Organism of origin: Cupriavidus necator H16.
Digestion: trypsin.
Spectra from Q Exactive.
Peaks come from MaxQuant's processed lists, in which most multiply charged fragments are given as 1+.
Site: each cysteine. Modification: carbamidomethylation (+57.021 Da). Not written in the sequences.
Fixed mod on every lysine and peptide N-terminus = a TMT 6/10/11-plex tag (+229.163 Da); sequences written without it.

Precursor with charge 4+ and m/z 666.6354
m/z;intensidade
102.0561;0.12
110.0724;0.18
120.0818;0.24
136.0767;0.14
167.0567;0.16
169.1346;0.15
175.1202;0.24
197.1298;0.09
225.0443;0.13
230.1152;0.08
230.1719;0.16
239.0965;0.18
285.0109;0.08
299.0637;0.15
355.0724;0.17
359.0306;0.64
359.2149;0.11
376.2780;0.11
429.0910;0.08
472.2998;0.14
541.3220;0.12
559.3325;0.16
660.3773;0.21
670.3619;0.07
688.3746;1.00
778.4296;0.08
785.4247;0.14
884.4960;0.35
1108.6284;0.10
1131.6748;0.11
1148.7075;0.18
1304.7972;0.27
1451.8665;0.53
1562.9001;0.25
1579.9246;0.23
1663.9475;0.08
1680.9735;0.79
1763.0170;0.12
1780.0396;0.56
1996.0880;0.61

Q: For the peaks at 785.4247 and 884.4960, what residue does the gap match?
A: Gap: 99.0713 | Match: valine (V) | Residue mass: 99.0684

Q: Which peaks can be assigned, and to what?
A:
175.1202  y1
1148.7075  y9
1304.7972  y11
1451.8665  y12
1579.9246  y13
1680.9735  y14
1780.0396  y15
359.2149  b1
472.2998  b2
559.3325  b3
688.3746  b4
785.4247  b5
884.4960  b6
1131.6748  y9-NH3
1562.9001  y13-NH3
1663.9475  y14-NH3
1763.0170  y15-NH3
541.3220  b3-H2O
670.3619  b4-H2O
660.3773  a4
169.1346  internal PV-CO
197.1298  internal PV
230.1152  internal TQ
102.0561  imm(E)
110.0724  imm(H)
120.0818  imm(F)
230.1719  cleaved tag

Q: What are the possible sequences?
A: EISEPVVTQFGVHLIQVLNRR
P(correct): 0.99

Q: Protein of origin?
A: Chaperone SurA (surA, Q0KEA9), residues 424 to 444.

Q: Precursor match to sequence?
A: From the calculated m/z, 666.6353, an error of +0.1 ppm follows.